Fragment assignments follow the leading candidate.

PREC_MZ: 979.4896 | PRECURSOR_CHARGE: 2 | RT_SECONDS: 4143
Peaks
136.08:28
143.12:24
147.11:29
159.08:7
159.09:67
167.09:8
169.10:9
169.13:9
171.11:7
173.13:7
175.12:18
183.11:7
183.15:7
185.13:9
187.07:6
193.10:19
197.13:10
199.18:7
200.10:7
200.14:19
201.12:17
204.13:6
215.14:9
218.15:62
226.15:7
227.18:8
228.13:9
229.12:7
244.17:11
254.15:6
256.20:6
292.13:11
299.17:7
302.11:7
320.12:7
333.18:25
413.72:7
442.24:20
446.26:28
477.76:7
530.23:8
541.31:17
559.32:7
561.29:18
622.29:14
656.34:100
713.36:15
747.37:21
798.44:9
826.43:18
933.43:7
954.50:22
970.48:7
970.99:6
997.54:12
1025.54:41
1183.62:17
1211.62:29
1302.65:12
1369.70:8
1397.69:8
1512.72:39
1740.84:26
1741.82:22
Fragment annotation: 147.11 y1 +K, 218.15 y2 +A, 333.18 y3 +D, 446.26 y4 +L, 561.29 y5 +D, 747.37 y6 +W, 1302.65 y11, 442.24 b3 +(+57.02)-RVE, 541.31 b4 +V, 656.34 b5 +D, 713.36 b6 +G, 826.43 b7 +I, 954.50 b8 +Q, 477.76 b8++, 1025.54 b9 +A, 1211.62 b10 +W, 1397.69 b11 +W, 1512.72 b12 +D, 1740.84 b14 +LD, 200.14 y2-H2O, 201.12 y2-NH3, 798.44 a7, 997.54 a9, 1183.62 a10, 1369.70 a11, 970.48 p-H2O++, 143.12 GI-CO internal, 159.08 DA-CO internal, 171.11 GI internal, 187.07 DA internal, 200.10 QA internal, 229.12 VE internal, 299.17 GIQ internal, 302.11 WD internal, 530.23 WDLD internal, 159.09 immonium W
Peptide: (+57.02)-RVEVDGIQAWWDLDAK
Match probability: 65%
Neutral mass: 1956.965 Da

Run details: The biological material was derived from Escherichia coli. Enzymatic digestion was performed using trypsin. Fragmentation: HCD; instrument: Q Exactive.